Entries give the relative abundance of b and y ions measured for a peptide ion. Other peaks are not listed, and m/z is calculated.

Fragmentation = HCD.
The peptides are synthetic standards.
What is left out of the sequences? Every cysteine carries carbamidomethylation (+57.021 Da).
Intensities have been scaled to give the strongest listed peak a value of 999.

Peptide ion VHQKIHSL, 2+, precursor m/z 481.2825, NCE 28
110.071 80 immonium H
132.102 380 y1
219.134 340 y2
235.142 40 y4^2
237.135 719 b2
356.193 180 y3
365.193 130 b3
372.219 180 b6^2
415.735 220 b7^2
431.748 999 y7^2
469.277 50 y4
597.372 100 y5
606.372 60 b5
725.430 559 y6

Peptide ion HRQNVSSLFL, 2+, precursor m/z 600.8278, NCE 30
132.102 100 y1
279.170 609 y2
294.167 50 b2
318.172 120 b5^2
361.688 210 b6^2
392.254 20 y3
405.204 999 b7^2
422.226 10 b3
461.746 949 b8^2
535.281 460 b9^2
536.269 50 b4
566.318 10 y5
635.337 140 b5
722.369 90 b6
809.401 370 b7
922.485 949 b8
1063.589 20 y9
1069.554 110 b9

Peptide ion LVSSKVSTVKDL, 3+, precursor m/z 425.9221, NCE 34
132.102 210 y1
213.160 410 b2
247.129 480 y2
300.192 20 b3
375.224 999 y3
381.224 10 y7^2
387.224 130 b4
445.271 150 y8^2
474.292 190 y4
488.787 130 y9^2
515.319 190 b5
532.303 250 y10^2
575.340 100 y5
581.838 60 y11^2
662.372 470 y6
761.440 310 y7
889.535 90 y8
976.567 40 y9
1063.599 50 y10

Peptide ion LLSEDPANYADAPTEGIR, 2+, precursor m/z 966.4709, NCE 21
175.119 190 y1
227.175 238 b2
314.207 95 b3
345.224 190 y3
443.250 95 b4
558.277 714 b5
672.367 999 y6
687.836 476 y13^2
726.367 143 b7
743.405 523 y7
745.350 143 y14^2
809.871 48 y15^2
840.410 190 b8
853.387 476 y16^2
858.432 428 y8
909.929 48 y17^2
929.469 714 y9
1003.473 285 b9
1074.510 143 b10
1092.532 380 y10
1189.537 190 b11
1206.575 190 y11
1260.574 333 b12
1374.665 856 y13
1489.692 190 y14
1705.766 95 y16

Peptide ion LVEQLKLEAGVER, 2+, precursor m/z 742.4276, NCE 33
175.119 250 y1
213.160 440 b2
304.162 60 y2
342.202 150 b3
451.259 60 y8^2
460.251 160 y4
470.261 290 b4
507.801 70 y9^2
531.289 390 y5
571.830 120 y10^2
583.345 100 b5
636.351 440 y11^2
660.331 470 y6
685.886 200 y12^2
711.440 40 b6
773.415 979 y7
824.524 70 b7
901.510 999 y8
953.567 40 b8
1014.594 460 y9
1024.604 20 b9
1142.653 190 y10
1271.695 320 y11

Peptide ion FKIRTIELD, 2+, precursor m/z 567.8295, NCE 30
134.045 320 y1
247.129 500 y2
276.171 210 b2
376.171 30 y3
380.247 100 b6^2
389.255 80 b3
444.769 679 b7^2
494.295 220 y8^2
501.311 789 b8^2
545.356 50 b4
646.404 50 b5
746.404 190 y6
759.488 230 b6
859.488 749 y7
888.530 999 b7
987.583 50 y8
1001.614 130 b8

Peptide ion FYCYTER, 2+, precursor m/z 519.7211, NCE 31
175.119 70 y1
304.162 20 y2
311.139 70 b2
364.655 40 y5^2
405.209 100 y3
446.187 40 y6^2
471.170 30 b3
568.273 300 y4
728.303 999 y5
891.367 230 y6

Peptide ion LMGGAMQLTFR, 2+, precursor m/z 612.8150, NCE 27
175.119 30 y1
245.132 140 b2
302.153 30 b3
322.187 40 y2
423.235 70 y3
430.212 20 b5
490.753 20 y9^2
536.319 80 y4
556.273 110 y10^2
561.252 30 b6
664.378 110 y5
689.311 10 b7
795.418 180 y6
866.455 60 y7
923.477 80 y8
980.498 999 y9
1111.539 100 y10

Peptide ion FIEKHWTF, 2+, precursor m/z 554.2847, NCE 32
166.086 999 y1
261.160 330 b2
267.134 410 y2
424.208 90 y6^2
471.745 300 b7^2
480.751 330 y7^2
590.272 280 y4
655.356 140 b5
718.367 200 y5
841.436 100 b6
847.410 699 y6
942.483 130 b7
960.494 210 y7

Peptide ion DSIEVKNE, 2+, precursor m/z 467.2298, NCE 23
148.060 150 y1
203.066 270 b2
262.103 80 y2
316.150 120 b3
366.200 509 y6^2
390.198 260 y3
393.703 10 b7^2
409.716 40 y7^2
445.193 170 b4
489.267 500 y4
544.261 70 b5
618.309 999 y5
672.356 10 b6
731.393 260 y6
786.399 50 b7

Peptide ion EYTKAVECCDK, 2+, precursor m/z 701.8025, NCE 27
147.113 454 y1
293.113 91 b2
394.161 182 b3
505.226 272 y8^2
555.750 545 y9^2
582.201 272 y4
593.293 182 b5
637.281 272 y10^2
711.244 454 y5
810.312 636 y6
881.349 999 y7
1009.444 182 y8
1110.492 182 y9

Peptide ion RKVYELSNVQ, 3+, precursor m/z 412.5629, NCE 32
147.076 999 y1
246.145 62 y2
285.203 12 b2
338.692 49 b5^2
384.272 49 b3
395.235 123 b6^2
438.751 62 b7^2
495.772 111 b8^2
545.306 49 b9^2
547.335 62 b4
676.378 284 b5
789.462 74 b6
876.494 99 b7
990.537 259 b8